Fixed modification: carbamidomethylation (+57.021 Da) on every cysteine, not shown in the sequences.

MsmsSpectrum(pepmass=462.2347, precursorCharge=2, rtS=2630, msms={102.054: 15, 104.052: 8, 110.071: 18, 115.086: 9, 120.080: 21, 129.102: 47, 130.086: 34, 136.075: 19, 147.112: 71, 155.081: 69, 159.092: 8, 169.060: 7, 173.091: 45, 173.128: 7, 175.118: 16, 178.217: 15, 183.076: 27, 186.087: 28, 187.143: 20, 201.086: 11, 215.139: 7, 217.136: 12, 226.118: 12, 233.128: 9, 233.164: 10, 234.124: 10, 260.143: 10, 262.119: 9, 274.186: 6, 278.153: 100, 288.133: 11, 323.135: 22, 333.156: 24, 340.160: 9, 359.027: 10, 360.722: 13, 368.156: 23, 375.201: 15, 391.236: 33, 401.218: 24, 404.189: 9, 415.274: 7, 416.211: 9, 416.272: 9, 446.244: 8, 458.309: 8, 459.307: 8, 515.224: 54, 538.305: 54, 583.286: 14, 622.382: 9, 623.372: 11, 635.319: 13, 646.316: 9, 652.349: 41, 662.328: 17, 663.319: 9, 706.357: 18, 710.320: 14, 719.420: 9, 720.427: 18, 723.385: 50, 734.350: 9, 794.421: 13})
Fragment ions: 147.112 y1, 278.153 y2, 391.236 y3, 538.305 y4, 652.349 y5, 723.385 y6, 794.421 y7, 201.086 b2, 646.316 b6, 129.102 y1-H2O, 130.086 y1-NH3, 260.143 y2-H2O, 635.319 y5-NH3, 706.357 y6-NH3, 183.076 b2-H2O, 368.156 b4-H2O, 515.224 b5-H2O, 102.054 a1, 173.091 a2, 186.087 int. AN, 234.124 int. NF-CO, 262.119 int. NF, 333.156 int. ANF, 375.201 int. NFI, 404.189 int. AANF, 104.052 Imm-M, 120.080 Imm-F
Potential peptides:
1. EAANFIMK (0.99)
Molecular formula: C41H66N10O12S
Mass error: -3.7 ppm
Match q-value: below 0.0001
Observed mass: 922.455 Da
Order not shown by the fragments: none

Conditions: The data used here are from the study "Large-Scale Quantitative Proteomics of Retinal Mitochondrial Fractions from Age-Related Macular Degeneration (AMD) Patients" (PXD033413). The sample is from Homo sapiens. The sample: material: retinal pigment epithelium, organelle-enriched fraction; clinical group: no AMD (Minnesota Grading System stage 1). Proteins were proteolysed with trypsin. Instrument = Orbitrap Fusion Lumos.